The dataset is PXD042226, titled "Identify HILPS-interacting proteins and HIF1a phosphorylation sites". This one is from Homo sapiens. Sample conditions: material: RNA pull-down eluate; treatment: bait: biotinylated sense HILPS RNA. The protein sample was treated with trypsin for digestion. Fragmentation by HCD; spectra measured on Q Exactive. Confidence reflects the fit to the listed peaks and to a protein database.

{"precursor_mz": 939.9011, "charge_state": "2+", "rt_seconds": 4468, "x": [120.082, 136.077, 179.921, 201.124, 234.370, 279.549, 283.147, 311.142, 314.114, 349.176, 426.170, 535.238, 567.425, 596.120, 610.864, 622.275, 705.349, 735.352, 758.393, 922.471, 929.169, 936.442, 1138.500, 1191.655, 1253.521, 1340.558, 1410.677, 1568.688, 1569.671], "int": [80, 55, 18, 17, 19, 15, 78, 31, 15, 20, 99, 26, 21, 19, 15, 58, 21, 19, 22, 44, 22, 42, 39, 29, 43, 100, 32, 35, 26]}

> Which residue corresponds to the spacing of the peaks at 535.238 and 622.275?
Here the gap is 87.037, a match for serine (S) with its residue mass of 87.032.

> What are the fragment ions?
120.082 = immonium F | 136.077 = immonium Y | 201.124 = LS internal | 283.147 = a2 | 311.142 = b2 | 349.176 = y3 | 426.170 = b3 | 535.238 = y5 | 622.275 = y6 | 735.352 = y7 | 936.442 = y9 | 1138.500 = y11 | 1253.521 = y12 | 1340.558 = y13 | 1568.688 = y15

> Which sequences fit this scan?
FYDLSDSDSNLSGEDSK
Confidence: 0.99
Alternative assignments: nothing close

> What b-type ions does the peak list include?
b2 and b3.